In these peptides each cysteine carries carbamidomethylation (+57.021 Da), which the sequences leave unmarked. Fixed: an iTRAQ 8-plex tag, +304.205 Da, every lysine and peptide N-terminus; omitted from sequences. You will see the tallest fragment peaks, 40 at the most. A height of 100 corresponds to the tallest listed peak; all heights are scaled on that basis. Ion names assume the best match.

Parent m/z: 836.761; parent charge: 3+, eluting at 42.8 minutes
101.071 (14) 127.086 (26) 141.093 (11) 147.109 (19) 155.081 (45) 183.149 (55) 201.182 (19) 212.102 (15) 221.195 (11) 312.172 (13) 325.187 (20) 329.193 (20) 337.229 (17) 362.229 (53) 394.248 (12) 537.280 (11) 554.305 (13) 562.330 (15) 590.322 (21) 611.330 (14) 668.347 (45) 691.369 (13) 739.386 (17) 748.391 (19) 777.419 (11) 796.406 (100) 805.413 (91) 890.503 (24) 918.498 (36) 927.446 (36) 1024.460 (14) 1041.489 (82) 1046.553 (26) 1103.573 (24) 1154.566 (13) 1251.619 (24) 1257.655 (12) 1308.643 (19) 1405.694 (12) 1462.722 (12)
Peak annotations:
329.19  y3
554.31  y5
611.33  y6
668.35  y7
739.39  y8
796.41  y9
927.45  y10
1041.49  y11
1154.57  y12
1251.62  y13
1308.64  y14
1405.69  y15
1462.72  y16
362.23  b1
590.32  b3
691.37  b4
748.39  b5
805.41  b6
918.50  b7
1046.55  b8
1103.57  b9
1257.66  b11
312.17  y3-NH3
537.28  y5-NH3
1024.46  y11-NH3
562.33  a3
777.42  a6
890.50  a7
127.09  int. GP-CO
155.08  int. GP
212.10  int. GPG
325.19  int. PIN
101.07  immonium Q
Assignment: GPMTGGIQGPGPINMGAGGPQGPR (0.99)
PTMs: only the fixed ones
Formula: C99[13C]7H174N33[15N]O32S2
Monoisotopic mass: 2507.2680 Da
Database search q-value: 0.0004

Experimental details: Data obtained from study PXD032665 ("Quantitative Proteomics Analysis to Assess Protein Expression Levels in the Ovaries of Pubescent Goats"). Sample organism: Capra hircus. Sample conditions: strain: Anhui white goat; material: ovary; itraq mix: prepubertal and pubertal ovaries. Cleaved with trypsin. Spectrometer: Q Exactive HF.